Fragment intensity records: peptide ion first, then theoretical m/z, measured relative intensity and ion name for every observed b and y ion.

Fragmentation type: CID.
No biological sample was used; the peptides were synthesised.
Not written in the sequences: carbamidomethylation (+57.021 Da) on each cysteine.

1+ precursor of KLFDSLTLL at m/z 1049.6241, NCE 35
389.255 20 b(3)+
504.282 140 b(4)+
546.350 30 y(5)+
591.314 30 b(5)+
704.398 240 b(6)+
805.445 260 b(7)+
808.445 10 y(7)+
918.529 999 b(8)+

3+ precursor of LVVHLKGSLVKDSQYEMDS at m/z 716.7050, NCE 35
221.077 38 y(2)+
352.117 38 y(3)+
474.305 19 b(9)++
481.160 38 y(4)+
523.840 57 b(10)++
562.371 38 b(5)+
587.887 94 b(11)++
644.223 207 y(5)+
645.401 75 b(12)++
688.917 132 b(13)++
690.466 38 b(6)+
701.314 19 y(12)++
752.946 264 b(14)++
793.872 19 y(14)++
834.520 340 b(8)+
850.414 38 y(15)++
898.999 999 b(16)++
918.943 75 y(16)++
964.519 924 b(17)++
968.478 151 y(17)++
974.341 19 y(8)+
1022.033 302 b(18)++
1046.672 57 b(10)+

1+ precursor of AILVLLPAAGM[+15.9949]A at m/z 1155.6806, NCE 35
397.281 40 b(4)+
510.365 120 b(5)+
533.239 989 y(6)+
623.449 210 b(6)+
646.323 260 y(7)+
720.502 20 b(7)+
759.407 120 y(8)+
791.539 100 b(8)+
858.475 70 y(9)+
862.576 380 b(9)+
919.598 180 b(10)+
971.559 80 y(10)+
1066.633 999 b(11)+
1084.643 40 y(11)+

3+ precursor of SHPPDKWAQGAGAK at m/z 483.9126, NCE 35
225.098 150 b(2)+
564.793 10 y(11)++
613.320 999 y(12)++

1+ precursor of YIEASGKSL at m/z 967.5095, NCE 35
277.155 30 b(2)+
347.229 50 y(3)+
404.250 100 y(4)+
406.197 80 b(3)+
477.234 150 b(4)+
491.282 160 y(5)+
562.320 230 y(6)+
564.266 150 b(5)+
621.288 230 b(6)+
691.362 200 y(7)+
749.383 529 b(7)+
804.446 30 y(8)+
836.415 999 b(8)+

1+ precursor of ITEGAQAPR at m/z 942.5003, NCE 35
272.172 30 y(2)+
343.209 30 y(3)+
471.267 30 y(4)+
472.240 20 b(5)+
542.305 30 y(5)+
599.326 999 y(6)+
600.299 50 b(6)+
671.336 80 b(7)+
728.369 50 y(7)+
829.416 20 y(8)+

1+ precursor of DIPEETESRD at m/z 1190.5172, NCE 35
377.178 30 y(3)+
607.268 60 y(5)+
736.311 80 y(6)+
865.353 20 y(7)+
962.406 110 y(8)+
1057.480 150 b(9)+
1075.490 999 y(9)+

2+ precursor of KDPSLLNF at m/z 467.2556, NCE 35
166.086 509 y(1)+
244.129 110 b(2)+
280.129 639 y(2)+
327.695 110 b(6)++
341.182 50 b(3)+
384.716 240 b(7)++
393.213 330 y(3)+
428.214 80 b(4)+
506.297 50 y(4)+
541.298 460 b(5)+
593.329 40 y(5)+
654.382 999 b(6)+
690.382 200 y(6)+
768.425 939 b(7)+
805.409 10 y(7)+

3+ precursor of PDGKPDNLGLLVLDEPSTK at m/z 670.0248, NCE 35
213.087 30 b(2)+
270.108 10 b(3)+
335.193 10 y(3)+
395.203 10 y(7)++
398.203 100 b(4)+
419.209 20 b(8)++
432.245 230 y(4)+
444.737 30 y(8)++
447.719 20 b(9)++
495.256 90 b(5)+
501.279 30 y(9)++
504.261 110 b(10)++
557.821 10 y(10)++
561.288 659 y(5)+
610.283 440 b(6)+
642.874 30 y(12)++
676.315 180 y(6)+
724.326 140 b(7)+
789.399 999 y(7)+
805.935 30 y(15)++
837.410 70 b(8)+
869.983 20 y(16)++
888.467 430 y(8)+
894.432 40 b(9)+
898.494 40 y(17)++
931.481 50 b(18)++
1001.551 120 y(9)+
1007.516 100 b(10)+
1114.635 20 y(10)+
1120.600 50 b(11)+
1171.657 20 y(11)+

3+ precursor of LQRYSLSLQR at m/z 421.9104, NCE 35
175.119 50 y(1)+
199.629 10 b(3)++
208.634 40 y(3)++
242.150 50 b(2)+
252.150 150 y(4)++
281.161 20 b(4)++
303.178 310 y(2)+
308.692 80 y(5)++
324.677 100 b(5)++
381.219 200 b(6)++
398.251 40 b(3)+
416.262 380 y(3)+
481.277 20 b(8)++
503.294 999 y(4)+
511.791 260 y(8)++
545.306 20 b(9)++
561.314 20 b(4)+
575.820 230 y(9)++
616.378 110 y(5)+
648.346 180 b(5)+
703.410 20 y(6)+
761.430 120 b(6)+
848.462 30 b(7)+

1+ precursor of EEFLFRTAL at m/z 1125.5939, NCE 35
406.161 40 b(3)+
460.288 30 y(4)+
519.245 30 b(4)+
607.356 40 y(5)+
666.313 20 b(5)+
720.440 40 y(6)+
822.414 270 b(6)+
867.509 999 y(7)+
923.462 80 b(7)+
994.499 210 b(8)+
996.551 569 y(8)+

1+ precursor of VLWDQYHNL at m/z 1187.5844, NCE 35
383.204 160 y(3)+
514.266 10 b(4)+
546.267 110 y(4)+
642.325 40 b(5)+
674.326 120 y(5)+
789.353 230 y(6)+
805.388 190 b(6)+
942.447 889 b(7)+
975.432 330 y(7)+
1056.490 999 b(8)+
1088.516 40 y(8)+

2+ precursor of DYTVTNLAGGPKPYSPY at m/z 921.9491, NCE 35
279.098 400 b(2)+
366.166 140 y(3)+
380.145 30 b(3)+
479.214 20 b(4)+
529.229 10 y(4)+
580.261 20 b(5)+
609.312 20 b(12)++
626.282 220 y(5)+
682.846 20 y(13)++
694.304 20 b(6)+
732.380 40 y(14)++
739.370 30 b(14)++
754.377 20 y(6)+
782.886 290 b(15)++
807.388 140 b(7)+
831.412 160 b(16)++
851.430 170 y(7)+
864.436 60 y(16)++
878.425 170 b(8)+
908.451 180 y(8)+
935.447 40 b(9)+
965.473 460 y(9)+
992.468 80 b(10)+
1036.510 270 y(10)+
1149.594 60 y(11)+
1217.616 270 b(12)+
1263.637 80 y(12)+
1364.684 100 y(13)+
1463.753 10 y(14)+
1477.732 200 b(14)+
1564.801 999 y(15)+